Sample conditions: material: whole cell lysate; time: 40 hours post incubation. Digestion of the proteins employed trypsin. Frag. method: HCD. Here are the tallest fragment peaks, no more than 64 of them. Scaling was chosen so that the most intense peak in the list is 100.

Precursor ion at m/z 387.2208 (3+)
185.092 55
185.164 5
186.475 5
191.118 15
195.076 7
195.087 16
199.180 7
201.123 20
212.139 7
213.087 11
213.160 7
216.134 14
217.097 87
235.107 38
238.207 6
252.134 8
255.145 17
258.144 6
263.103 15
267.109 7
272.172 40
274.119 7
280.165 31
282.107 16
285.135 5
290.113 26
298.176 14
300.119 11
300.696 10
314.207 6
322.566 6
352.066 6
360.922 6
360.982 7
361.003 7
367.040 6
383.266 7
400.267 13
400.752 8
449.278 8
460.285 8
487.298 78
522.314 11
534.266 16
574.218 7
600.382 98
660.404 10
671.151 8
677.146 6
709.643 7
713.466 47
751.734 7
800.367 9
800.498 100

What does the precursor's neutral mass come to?
Neutral mass: 1158.641 Da; formula: (m/z − 1.00728) × 3.

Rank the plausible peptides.
1) FDPSLLSKPR (confidence 0.99)

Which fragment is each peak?
y2 272.172
y3 400.267
y4 487.298
y5 600.382
y5 2+ 300.696
y6 713.466
y7 800.498
y7 2+ 400.752
y8 2+ 449.278
b2 263.103
y2-NH3 255.145
a2 235.107
internal-PS 185.092
internal-SL 201.123
internal-DP 213.087
internal-SK 216.134
internal-PSL-H2O 280.165
internal-DPS-H2O 282.107
internal-PSL 298.176
internal-DPS 300.119
internal-SLL 314.207

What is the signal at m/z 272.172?
The m/z 272.172 peak is y2, meaning the last 2 residues (PR), charge 1+.

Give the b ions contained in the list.
b2.

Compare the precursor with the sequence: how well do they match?
The calculated m/z comes out at 387.2205, for an error of +0.7 ppm.

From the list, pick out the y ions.
y2, y3, y4, y5, y6, y7 and y8.